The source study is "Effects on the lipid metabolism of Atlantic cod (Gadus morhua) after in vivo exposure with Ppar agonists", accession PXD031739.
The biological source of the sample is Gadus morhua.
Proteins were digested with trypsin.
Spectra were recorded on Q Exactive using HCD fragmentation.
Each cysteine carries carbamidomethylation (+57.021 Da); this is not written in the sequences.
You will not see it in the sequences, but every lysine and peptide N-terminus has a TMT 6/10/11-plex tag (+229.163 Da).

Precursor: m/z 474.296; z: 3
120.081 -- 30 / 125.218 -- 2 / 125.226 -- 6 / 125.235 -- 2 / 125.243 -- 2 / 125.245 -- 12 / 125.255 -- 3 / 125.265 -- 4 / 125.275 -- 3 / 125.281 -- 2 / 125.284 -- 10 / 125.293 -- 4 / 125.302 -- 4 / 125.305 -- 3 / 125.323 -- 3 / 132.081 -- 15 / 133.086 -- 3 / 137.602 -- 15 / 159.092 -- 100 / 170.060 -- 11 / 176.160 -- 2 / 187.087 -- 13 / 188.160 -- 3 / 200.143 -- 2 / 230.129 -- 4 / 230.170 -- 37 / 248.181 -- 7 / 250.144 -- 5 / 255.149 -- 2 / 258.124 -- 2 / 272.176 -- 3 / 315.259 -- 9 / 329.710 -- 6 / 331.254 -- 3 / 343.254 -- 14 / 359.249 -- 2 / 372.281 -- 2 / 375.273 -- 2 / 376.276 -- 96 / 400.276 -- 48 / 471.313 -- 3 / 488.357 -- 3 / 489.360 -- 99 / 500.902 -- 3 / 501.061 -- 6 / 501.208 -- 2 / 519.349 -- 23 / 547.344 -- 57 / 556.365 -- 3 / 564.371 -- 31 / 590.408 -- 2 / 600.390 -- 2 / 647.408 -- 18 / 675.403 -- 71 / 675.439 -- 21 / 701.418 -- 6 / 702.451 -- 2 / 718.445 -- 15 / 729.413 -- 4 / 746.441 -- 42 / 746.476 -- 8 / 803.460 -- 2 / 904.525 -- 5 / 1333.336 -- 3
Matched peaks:
y1 +K	376.276
y2 +L	489.360
y3 +W	675.439
y4 +A	746.476
b1 +I	343.254
b2 +G	400.276
b3 +F	547.344
b4 +Q	675.403
b5 +A	746.441
y1-17	359.249
y3-17(2+)	329.710
b5-17	729.413
a1	315.259
a2	372.281
a3	519.349
a4	647.408
a5	718.445
AW-28 internal	230.129
AW internal	258.124
imm. F	120.081
imm. W	159.092
intact tag	230.170
Peptide: IGFQAWLK
Confidence: 99%
Modifications: only the fixed ones
Matched intensity: 77%
Cleavages seen: 7 of 7
From protein: Transgelin (TAGLN, A0A8C5FFR2)
Residues: 57-64
Species: Gadus morhua